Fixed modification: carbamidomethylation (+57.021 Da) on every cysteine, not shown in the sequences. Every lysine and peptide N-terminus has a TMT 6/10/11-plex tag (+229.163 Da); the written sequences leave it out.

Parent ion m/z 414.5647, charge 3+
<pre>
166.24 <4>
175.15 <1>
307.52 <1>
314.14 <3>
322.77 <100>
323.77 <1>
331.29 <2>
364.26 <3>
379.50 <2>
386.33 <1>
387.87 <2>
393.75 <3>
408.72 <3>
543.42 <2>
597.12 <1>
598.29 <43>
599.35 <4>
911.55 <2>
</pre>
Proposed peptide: GVPDSPERR
Assignment confidence: secure, 99%
Competing matches: none close
Mods: only the fixed ones
Matched intensity: 89%
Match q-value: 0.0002
Protein match: Glutamate decarboxylase 1 (Gad1, P48318)
Location: 523-531
Organism: Mus musculus
Peak assignments: 175.15 y1; 331.29 y2; 166.24 y2^2; 322.77 y5^2; 386.33 b2; 598.29 b4; 911.55 b7; 408.72 parent-18^3; 599.35 b4 13C

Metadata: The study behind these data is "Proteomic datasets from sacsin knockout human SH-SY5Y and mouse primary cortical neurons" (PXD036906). Source species: Mus musculus. Proteins were cut into peptides with trypsin. Frag. method: CID. MS2 resolution: low (0.5 m/z tolerance).